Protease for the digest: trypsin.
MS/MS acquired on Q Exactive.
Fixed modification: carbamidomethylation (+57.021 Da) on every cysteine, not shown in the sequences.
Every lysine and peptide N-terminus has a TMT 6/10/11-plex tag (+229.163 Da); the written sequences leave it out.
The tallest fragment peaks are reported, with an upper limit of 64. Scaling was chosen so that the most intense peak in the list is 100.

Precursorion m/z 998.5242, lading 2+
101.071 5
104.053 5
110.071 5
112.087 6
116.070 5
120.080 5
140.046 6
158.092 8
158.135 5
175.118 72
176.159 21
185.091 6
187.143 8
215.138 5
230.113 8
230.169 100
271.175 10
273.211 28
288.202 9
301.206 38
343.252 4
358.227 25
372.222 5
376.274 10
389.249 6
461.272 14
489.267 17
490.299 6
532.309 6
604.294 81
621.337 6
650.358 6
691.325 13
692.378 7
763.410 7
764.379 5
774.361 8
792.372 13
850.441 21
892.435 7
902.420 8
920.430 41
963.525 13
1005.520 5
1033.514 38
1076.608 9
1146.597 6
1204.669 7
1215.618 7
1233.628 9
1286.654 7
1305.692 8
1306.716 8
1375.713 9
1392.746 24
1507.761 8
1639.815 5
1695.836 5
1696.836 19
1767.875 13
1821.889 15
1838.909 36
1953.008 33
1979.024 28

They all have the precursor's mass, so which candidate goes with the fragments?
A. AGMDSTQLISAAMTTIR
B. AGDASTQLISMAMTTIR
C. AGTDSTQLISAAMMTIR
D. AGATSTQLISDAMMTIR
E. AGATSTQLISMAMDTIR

Option A. Matches among the b and y ions: 25 for A, 10 for B, 6 for C, 6 for D and 6 for E.

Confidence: very high
Peak labels:
  101.071 imm(Q)
  104.053 imm(M)
  112.087 imm(R-NH3)
  158.092 y1-NH3
  175.118 y1
  187.143 internal TI-CO
  215.138 internal TI
  230.113 internal TQ
  230.169 intact tag
  271.175 y2-NH3
  273.211 a1
  288.202 y2
  301.206 b1
  358.227 b2
  372.222 y3-NH3
  389.249 y3
  461.272 a3
  489.267 b3
  490.299 y4
  604.294 b4
  621.337 y5
  691.325 b5
  692.378 y6
  763.410 y7
  764.379 a6
  774.361 b6-H2O
  792.372 b6
  850.441 y8
  892.435 a7
  902.420 b7-H2O
  920.430 b7
  963.525 y9
  1005.520 a8
  1033.514 b8
  1076.608 y10
  1146.597 b9
  1204.669 y11
  1215.618 b10-H2O
  1233.628 b10
  1286.654 b11-H2O
  1375.713 b12
  1392.746 y13
  1507.761 y14
  1695.836 y16